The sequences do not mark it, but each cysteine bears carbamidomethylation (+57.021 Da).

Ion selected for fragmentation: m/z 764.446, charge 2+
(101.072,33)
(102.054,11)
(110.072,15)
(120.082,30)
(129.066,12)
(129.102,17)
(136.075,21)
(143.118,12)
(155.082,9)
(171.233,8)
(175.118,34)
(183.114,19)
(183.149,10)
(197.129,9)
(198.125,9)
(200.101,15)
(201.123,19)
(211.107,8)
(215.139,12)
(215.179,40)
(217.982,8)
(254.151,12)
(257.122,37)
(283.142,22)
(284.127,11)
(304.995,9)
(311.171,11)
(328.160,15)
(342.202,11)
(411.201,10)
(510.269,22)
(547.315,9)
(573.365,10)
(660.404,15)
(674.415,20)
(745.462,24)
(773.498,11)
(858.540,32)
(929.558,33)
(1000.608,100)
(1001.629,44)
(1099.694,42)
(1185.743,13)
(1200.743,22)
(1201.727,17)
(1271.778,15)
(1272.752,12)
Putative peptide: GAQATVAALATALTLR
Confidence: 99%
Modified residues: none
Explained intensity: 54%
Bonds covered: 10 of 15
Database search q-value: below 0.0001
Species: Mycobacterium tuberculosis
Precursor neutral mass: 1526.877 Da
Peak labels: 1000.61: y10, 1099.69: y11, 257.12: b3, 175.12: y1, 101.07: a2, 858.54: y8, 745.46: y7, 510.27: b6-H2O, 1200.74: y12, 674.42: y6, 201.12: int(TV), 183.11: int(TV-H2O), 1271.78: y13, 200.10: int(AQ), 328.16: b4, 129.07: b2, 215.14: int(LT), 411.20: b5-H2O, 573.37: y5, 197.13: int(LT-H2O)

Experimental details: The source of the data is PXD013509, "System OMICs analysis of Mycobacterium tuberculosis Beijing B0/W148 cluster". The sample is from Mycobacterium tuberculosis. Enzyme used for proteolysis: trypsin. For these measurements the instrument was Q Exactive.